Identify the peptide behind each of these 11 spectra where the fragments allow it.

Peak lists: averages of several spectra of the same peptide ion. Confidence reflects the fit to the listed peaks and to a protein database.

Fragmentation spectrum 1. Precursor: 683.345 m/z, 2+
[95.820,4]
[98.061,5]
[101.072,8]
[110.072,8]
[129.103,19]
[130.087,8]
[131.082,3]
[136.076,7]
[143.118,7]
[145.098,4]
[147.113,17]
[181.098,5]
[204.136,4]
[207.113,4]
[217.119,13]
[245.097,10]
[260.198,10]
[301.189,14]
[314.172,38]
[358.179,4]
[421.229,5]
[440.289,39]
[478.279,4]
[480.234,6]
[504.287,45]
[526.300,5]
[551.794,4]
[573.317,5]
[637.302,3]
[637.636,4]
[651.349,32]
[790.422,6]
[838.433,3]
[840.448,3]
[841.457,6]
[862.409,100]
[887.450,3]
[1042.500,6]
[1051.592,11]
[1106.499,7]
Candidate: AYNRELDPM[Oxidation]IK
ID confidence: good
Source protein: Formate acetyltransferase 1 (pflB, P09373)
Species: Escherichia coli
Fragment matches: 129.103 is y1-18, 130.087 is y1-17, 136.076 is immonium Y, 147.113 is y1, 207.113 is a2, 245.097 is internal-PM[Oxidation], 260.198 is y2, 358.179 is internal-PM[Oxidation]I, 440.289 is y4-64, 480.234 is b8(2+), 504.287 is y4, 651.349 is prec-64(2+), 862.409 is b7, 1042.500 is b9-64, 1106.499 is b9

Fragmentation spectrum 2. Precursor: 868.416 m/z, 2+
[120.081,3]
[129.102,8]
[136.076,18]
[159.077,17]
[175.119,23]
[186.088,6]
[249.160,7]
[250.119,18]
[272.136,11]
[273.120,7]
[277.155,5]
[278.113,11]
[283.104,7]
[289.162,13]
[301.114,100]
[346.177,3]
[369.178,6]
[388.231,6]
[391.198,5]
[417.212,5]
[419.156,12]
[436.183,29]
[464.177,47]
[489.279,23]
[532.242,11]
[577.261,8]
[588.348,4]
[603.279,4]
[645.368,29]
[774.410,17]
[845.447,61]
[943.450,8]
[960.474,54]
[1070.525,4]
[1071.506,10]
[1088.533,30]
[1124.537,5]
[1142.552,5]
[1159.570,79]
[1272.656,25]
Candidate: DANYIAQN[Deamidated]AEGVTVNR
ID confidence: firm
Source protein: Formate dehydrogenase-O major subunit (fdoG, P32176)
Species: Escherichia coli
Fragment matches: 136.076 is immonium Y, 159.077 is a2, 175.119 is y1, 186.088 is internal-AN, 249.160 is internal-YI-28, 250.119 is internal-NY-28, 272.136 is y2-17, 273.120 is a3, 277.155 is internal-YI, 278.113 is internal-NY, 283.104 is b3-18, 289.162 is y2, 301.114 is b3, 388.231 is y3, 391.198 is internal-NYI, 436.183 is a4, 464.177 is b4, 489.279 is y4, 577.261 is b5, 588.348 is y5, 645.368 is y6, 774.410 is y7, 845.447 is y8, 943.450 is y9-17, 960.474 is y9, 1070.525 is y10-18, 1071.506 is y10-17, 1088.533 is y10, 1142.552 is y11-17, 1159.570 is y11, 1272.656 is y12

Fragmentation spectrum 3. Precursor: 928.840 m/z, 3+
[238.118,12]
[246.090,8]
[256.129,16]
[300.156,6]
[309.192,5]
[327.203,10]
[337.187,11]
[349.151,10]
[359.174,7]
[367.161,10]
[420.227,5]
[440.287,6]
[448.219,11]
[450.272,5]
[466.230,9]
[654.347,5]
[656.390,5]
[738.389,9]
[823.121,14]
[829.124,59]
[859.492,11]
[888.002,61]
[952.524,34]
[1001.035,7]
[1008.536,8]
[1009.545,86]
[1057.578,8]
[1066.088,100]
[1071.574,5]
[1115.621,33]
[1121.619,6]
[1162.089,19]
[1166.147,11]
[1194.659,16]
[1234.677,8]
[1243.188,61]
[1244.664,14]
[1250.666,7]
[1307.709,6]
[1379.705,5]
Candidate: AVEPGTVLNEGGTVFTVSLTRPVWVR
ID confidence: good
Source protein: UPF0194 membrane protein YbhG (ybhG, P75777)
Species: Escherichia coli
Fragment matches: 238.118 is internal-PGT-18, 256.129 is internal-PGT, 300.156 is b3, 327.203 is internal-VLN, 654.347 is b7, 656.390 is y5, 829.124 is y23(3+), 859.492 is y15(2+), 888.002 is y16(2+), 952.524 is y17(2+), 1001.035 is y18-17(2+), 1009.545 is y18(2+), 1057.578 is y19-17(2+), 1066.088 is y19(2+), 1115.621 is y20(2+), 1166.147 is y21(2+), 1194.659 is y22(2+), 1234.677 is y23-17(2+), 1243.188 is y23(2+), 1307.709 is y24(2+)

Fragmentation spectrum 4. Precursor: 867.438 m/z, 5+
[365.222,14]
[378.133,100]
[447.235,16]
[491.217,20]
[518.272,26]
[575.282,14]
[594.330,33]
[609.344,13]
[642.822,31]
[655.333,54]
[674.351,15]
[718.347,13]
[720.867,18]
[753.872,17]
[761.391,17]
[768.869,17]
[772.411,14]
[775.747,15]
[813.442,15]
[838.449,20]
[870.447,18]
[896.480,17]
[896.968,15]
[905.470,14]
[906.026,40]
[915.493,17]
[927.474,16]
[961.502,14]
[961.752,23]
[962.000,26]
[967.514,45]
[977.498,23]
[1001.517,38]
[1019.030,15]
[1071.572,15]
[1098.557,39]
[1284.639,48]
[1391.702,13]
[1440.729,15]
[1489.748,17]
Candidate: DFDIFLDLKFHDIPNTAAHAVAAAADLGVWMVNVHASGGAR
ID confidence: good
Fragment matches: 378.133 is b3, 447.235 is y5, 491.217 is b4, 518.272 is y6, 642.822 is y12(2+), 655.333 is y7, 720.867 is y14(2+), 753.872 is b12(2+), 761.391 is b20(3+), 870.447 is y17(2+), 905.470 is y28(3+), 927.474 is b26(3+), 967.514 is y10, 1098.557 is y11, 1284.639 is y12, 1391.702 is b11, 1440.729 is y14

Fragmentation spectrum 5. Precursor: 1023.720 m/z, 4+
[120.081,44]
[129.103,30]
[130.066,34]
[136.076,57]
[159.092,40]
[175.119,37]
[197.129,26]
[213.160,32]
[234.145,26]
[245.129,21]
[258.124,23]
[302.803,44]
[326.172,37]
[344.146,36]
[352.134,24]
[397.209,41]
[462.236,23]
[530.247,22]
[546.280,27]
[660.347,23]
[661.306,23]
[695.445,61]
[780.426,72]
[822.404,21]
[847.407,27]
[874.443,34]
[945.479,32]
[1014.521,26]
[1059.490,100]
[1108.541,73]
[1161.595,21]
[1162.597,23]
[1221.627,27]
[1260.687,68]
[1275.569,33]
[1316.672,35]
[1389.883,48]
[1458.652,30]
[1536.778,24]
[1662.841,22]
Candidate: AWLDSSYLSGANQSWIEQLYEDFLTDPDSVDANWR
ID confidence: tentative
Fragment matches: 120.081 is immonium F, 136.076 is immonium Y, 159.092 is immonium W, 175.119 is y1, 258.124 is b2, 530.247 is y9(2+), 546.280 is y4, 661.306 is y5, 847.407 is y7, 1059.490 is y9, 1275.569 is y11

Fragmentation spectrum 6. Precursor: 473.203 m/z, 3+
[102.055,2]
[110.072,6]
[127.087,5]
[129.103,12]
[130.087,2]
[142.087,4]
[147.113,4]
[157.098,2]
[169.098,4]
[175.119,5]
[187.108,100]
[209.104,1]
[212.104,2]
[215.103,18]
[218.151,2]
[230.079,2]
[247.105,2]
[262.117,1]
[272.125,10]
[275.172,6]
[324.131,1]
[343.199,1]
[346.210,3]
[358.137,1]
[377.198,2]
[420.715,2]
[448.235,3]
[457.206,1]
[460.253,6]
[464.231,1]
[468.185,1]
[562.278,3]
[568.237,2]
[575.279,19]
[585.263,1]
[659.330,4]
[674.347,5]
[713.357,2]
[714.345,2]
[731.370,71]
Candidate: DAHSGM[Oxidation]SGPNAAMR
ID confidence: good
Source protein: L-lactate dehydrogenase (lldD, P33232)
Species: Escherichia coli
Fragment matches: 110.072 is immonium H, 175.119 is y1, 324.131 is b3, 377.198 is y3, 448.235 is y4, 468.185 is b5, 562.278 is y5, 659.330 is y6

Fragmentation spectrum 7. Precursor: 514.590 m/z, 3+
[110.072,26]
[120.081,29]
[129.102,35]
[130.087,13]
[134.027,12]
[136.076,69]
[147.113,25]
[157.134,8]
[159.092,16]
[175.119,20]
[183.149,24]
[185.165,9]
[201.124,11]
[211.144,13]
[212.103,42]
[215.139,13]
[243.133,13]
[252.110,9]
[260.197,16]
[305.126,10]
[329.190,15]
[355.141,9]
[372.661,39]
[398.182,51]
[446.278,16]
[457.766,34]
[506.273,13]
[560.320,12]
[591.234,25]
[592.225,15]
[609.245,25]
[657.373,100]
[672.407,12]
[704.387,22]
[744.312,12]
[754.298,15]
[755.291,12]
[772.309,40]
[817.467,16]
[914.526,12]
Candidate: C[Carbamidomethyl]PVHN[Deamidated]YIPNWLK
ID confidence: firm
Source protein: Glutamate synthase [NADPH] small chain (gltD, P09832)
Species: Escherichia coli
Fragment matches: 110.072 is immonium H, 129.102 is y1-18, 130.087 is y1-17, 136.076 is immonium Y, 147.113 is y1, 159.092 is immonium W, 183.149 is internal-IP-28, 211.144 is internal-IP, 212.103 is internal-PN, 260.197 is y2, 305.126 is b5(2+), 329.190 is y5(2+), 398.182 is internal-PNW, 446.278 is y3, 560.320 is y4, 591.234 is b5-18, 592.225 is b5-17, 609.245 is b5, 657.373 is y5, 744.312 is a6, 754.298 is b6-18, 755.291 is b6-18 iso1, 772.309 is b6

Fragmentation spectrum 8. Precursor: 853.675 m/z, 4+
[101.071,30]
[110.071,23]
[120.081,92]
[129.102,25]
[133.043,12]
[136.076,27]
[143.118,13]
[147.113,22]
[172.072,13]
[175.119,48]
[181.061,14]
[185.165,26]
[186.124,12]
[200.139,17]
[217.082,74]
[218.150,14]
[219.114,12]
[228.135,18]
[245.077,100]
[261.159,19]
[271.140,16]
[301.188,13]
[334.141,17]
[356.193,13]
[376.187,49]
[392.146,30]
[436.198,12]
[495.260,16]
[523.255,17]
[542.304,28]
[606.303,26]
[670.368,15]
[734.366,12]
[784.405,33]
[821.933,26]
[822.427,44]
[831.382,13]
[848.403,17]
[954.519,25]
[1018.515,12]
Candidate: DEFADGASYLQGKKVVIVGC[Carbamidomethyl]GAQGLNQGLNM[Oxidation]R
ID confidence: good
Source protein: Ketol-acid reductoisomerase (NADP(+)) (ilvC, P05793)
Species: Escherichia coli
Fragment matches: 101.071 is immonium Q, 120.081 is immonium F, 133.043 is immonium C(cam), 136.076 is immonium Y, 175.119 is y1, 186.124 is internal-GK, 200.139 is internal-LN-28, 217.082 is a2, 219.114 is internal-FA, 228.135 is internal-LN, 245.077 is b2, 334.141 is internal-FAD, 356.193 is internal-LNQ, 392.146 is b3, 436.198 is y3, 542.304 is y5-64, 606.303 is y5, 670.368 is y6-64, 734.366 is y6, 784.405 is y7-64, 831.382 is y7-17, 848.403 is y7, 954.519 is y9-64, 1018.515 is y9

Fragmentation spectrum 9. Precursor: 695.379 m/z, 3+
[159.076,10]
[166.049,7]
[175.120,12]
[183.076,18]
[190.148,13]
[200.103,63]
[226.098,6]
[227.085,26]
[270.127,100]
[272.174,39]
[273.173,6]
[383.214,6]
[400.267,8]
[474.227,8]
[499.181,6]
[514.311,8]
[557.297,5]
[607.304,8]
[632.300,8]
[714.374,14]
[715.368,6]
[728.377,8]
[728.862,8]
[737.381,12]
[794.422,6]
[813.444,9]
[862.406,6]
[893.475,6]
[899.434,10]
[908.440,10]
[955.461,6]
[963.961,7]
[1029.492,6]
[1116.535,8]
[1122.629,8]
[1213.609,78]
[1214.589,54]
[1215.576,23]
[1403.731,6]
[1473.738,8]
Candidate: AQVAQIAGK[Label:2H(4)]PSSEVSMIHAR
ID confidence: firm
Source protein: Osmotically-inducible putative lipoprotein OsmE (osmE, P0ADB1)
Species: Escherichia coli
Fragment matches: 175.120 is y1, 183.076 is b2-17, 190.148 is internal-GK[Label:2H(4)], 200.103 is b2, 383.214 is y3, 607.304 is y11(2+), 714.374 is y6, 715.368 is y6 iso1, 728.377 is y14-18(2+), 728.862 is y14-17(2+), 737.381 is y14(2+), 813.444 is y7, 893.475 is y17(2+), 1029.492 is y9, 1116.535 is y10, 1213.609 is y11, 1473.738 is y14

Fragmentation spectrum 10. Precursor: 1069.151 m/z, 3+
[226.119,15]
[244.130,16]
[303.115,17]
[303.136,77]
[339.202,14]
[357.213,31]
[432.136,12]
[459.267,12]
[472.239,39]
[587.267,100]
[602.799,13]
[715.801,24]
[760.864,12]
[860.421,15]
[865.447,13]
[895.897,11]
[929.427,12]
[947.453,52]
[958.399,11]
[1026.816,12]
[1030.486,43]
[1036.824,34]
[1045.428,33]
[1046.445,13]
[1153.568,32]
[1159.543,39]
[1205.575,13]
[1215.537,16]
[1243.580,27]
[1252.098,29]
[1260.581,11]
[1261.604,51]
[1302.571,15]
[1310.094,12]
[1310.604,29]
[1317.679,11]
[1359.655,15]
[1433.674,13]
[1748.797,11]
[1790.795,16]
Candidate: DKLDDPSSTSLTVNDSDISGISGSAADRSS[Phospho]K
ID confidence: tentative
Could also be: DKLDDPSSTSLTVNDSDISGISGSAADRS[Phospho]SK (tentative)
Fragment matches under the best match: 226.119 is b2-18, 244.130 is b2, 339.202 is b3-18, 357.213 is b3, 432.136 is internal-NDSD, 459.267 is y4-98, 472.239 is b4, 587.267 is b5, 602.799 is y13-98(2+), 860.421 is y9-98, 895.897 is b17(2+), 947.453 is y10-98, 958.399 is y9, 1045.428 is y10, 1046.445 is y10 iso1, 1159.543 is b11, 1215.537 is y12, 1243.580 is b12-17, 1260.581 is b12, 1302.571 is y13, 1310.094 is y26(2+), 1310.604 is y26(2+) iso1, 1317.679 is y14-98, 1359.655 is b13, 1748.797 is y18-98, 1790.795 is b17

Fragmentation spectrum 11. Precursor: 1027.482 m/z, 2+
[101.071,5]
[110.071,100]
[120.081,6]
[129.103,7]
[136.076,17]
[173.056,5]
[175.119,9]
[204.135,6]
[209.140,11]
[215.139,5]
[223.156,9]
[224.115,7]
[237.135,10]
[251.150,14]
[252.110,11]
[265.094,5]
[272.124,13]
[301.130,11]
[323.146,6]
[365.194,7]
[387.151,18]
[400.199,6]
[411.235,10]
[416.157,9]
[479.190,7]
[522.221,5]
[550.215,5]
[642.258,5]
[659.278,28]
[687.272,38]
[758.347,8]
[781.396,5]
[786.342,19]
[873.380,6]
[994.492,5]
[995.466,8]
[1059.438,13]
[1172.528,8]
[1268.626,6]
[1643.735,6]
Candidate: DGVDYHVSADLTGQANHLAA
ID confidence: firm
Source protein: Fructose-bisphosphate aldolase class 1 (fbaB, P0A991)
Species: Escherichia coli
Fragment matches: 101.071 is immonium Q, 110.071 is immonium H, 136.076 is immonium Y, 173.056 is b2, 209.140 is internal-HV-28, 215.139 is internal-LT, 223.156 is internal-HL-28, 224.115 is internal-NH-28, 237.135 is internal-HV, 251.150 is internal-HL, 252.110 is internal-NH, 272.124 is b3, 301.130 is internal-YH, 323.146 is internal-ANH, 365.194 is internal-NHL, 387.151 is b4, 400.199 is internal-YHV, 411.235 is y4, 416.157 is internal-DYH, 522.221 is a5, 550.215 is b5, 659.278 is a6, 687.272 is b6, 758.347 is a7, 781.396 is y8, 786.342 is b7, 873.380 is b8, 1059.438 is b10, 1172.528 is b11, 1268.626 is y13, 1643.735 is b16

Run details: Taxon: Escherichia coli. The spectra were recorded with HCD fragmentation.